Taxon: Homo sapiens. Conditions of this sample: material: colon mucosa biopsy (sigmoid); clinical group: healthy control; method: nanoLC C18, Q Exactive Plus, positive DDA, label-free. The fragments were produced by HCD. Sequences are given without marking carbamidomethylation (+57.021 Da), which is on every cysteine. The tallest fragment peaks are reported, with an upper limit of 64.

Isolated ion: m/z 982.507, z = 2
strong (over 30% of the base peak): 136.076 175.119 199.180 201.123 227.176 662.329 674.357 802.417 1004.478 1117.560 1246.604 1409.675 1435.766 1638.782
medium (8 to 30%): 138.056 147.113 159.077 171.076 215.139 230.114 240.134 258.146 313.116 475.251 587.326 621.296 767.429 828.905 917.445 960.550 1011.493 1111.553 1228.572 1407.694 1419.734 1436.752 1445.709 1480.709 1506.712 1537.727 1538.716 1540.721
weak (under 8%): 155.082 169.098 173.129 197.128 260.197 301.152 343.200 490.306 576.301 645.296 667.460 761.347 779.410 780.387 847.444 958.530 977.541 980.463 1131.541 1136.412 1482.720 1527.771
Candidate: LLVTGAYEISDQSGGAGGLR (near certain, 99%)
Mods: none | Molecular formula: C84H138N24O30 | Intensity explained: 60% | Cleavages seen: 13 of 19 | From protein: Transmembrane emp24 domain-containing protein 10 (TMED10, P49755) | Position in protein: 52-71 | Organism: Homo sapiens | Order not shown by the fragments: G14-L19
Fragment assignments:
y11: 1004.478
y14: 1409.675
y12: 1117.560
y13: 1246.604
b2: 227.176
y9: 802.417
y1: 175.119
a2: 199.180
int VT: 201.123
Imm-Y: 136.076
y17: 1638.782
y8: 674.357
y16: 1537.727
y7: 587.326
y15: 1480.709
y10: 917.445
int TGA: 230.114
int TG: 159.077
int VTG-H2O: 240.134
int VTG: 258.146
b9: 960.550
int VT-CO: 173.129